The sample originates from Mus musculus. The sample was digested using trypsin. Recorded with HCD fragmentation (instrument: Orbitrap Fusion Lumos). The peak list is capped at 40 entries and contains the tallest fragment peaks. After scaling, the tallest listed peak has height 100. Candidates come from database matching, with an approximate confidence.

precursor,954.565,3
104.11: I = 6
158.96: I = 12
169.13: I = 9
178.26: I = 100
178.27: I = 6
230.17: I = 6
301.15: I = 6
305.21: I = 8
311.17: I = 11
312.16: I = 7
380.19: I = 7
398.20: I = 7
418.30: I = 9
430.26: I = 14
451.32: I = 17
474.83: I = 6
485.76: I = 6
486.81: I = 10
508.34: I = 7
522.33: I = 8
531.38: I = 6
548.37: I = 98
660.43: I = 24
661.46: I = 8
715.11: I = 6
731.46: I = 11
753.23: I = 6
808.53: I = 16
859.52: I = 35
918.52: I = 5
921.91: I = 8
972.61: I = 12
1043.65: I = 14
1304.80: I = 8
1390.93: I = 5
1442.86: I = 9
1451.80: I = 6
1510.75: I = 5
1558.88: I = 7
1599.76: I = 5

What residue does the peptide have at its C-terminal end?
K, lysine.

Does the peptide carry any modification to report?
The answer is yes: a TMTpro tag on the N-terminus and a TMTpro tag on K22.

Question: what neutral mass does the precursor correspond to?
In daltons, 2860.673, from (m/z − 1.00728) × 3.

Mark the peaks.
y1 +K(+304.21) (451.32); y2 +P (548.37); y3 +L (661.46); y4 +F (808.53); y9 (1304.80); b1 +(+304.21)-L (418.30); b2 +L (531.38); b3 +E (660.43); b4 +A (731.46); b5 +Q (859.52); b6 +L (972.61); b7 +A (1043.65); b12 (1442.86); internal VNS (301.15); internal PVN (311.17); internal VDP (312.16); internal PVNS (398.20); tag ion (305.21)

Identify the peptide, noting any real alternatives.
1. (+304.21)-LLEAQLASGGVVDPVNSVFLPK(+304.21) - near certain